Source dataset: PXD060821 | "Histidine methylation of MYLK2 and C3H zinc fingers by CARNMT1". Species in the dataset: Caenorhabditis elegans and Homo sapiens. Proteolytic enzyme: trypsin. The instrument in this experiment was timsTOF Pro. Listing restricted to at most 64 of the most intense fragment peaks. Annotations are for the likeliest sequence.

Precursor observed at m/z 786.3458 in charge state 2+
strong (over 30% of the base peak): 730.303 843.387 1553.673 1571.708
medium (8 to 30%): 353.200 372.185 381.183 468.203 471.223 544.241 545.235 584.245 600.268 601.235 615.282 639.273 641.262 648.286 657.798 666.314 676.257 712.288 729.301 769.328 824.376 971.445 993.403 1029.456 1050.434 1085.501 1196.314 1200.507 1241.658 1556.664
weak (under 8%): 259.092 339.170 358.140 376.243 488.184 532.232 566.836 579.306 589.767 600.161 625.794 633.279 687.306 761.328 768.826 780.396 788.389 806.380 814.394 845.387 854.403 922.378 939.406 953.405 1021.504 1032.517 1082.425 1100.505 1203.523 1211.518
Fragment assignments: y3 381.18, y4 544.24, y5 615.28, y6 730.30, y7 843.39, y8 971.45, y9 1085.50, y10 1200.51, b2 259.09, b5 601.24, b6 729.30, y11-H2O++ 648.29, b6-NH3 712.29, b7-H2O 824.38, b8-H2O 939.41
Leading candidate: EQ[Deamidated]LDNQLDAYM[Oxidation]SK (near certain, 98%)
Bond coverage: 9 of 12
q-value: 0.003
Source protein: Chromatin target of PRMT1 protein (CHTOP, Q9Y3Y2)
Position in protein: 214-226
Organism: Homo sapiens
Neutral mass: 1570.677 Da
Order not fixed by the main ion series: E1-Q2, M11-K13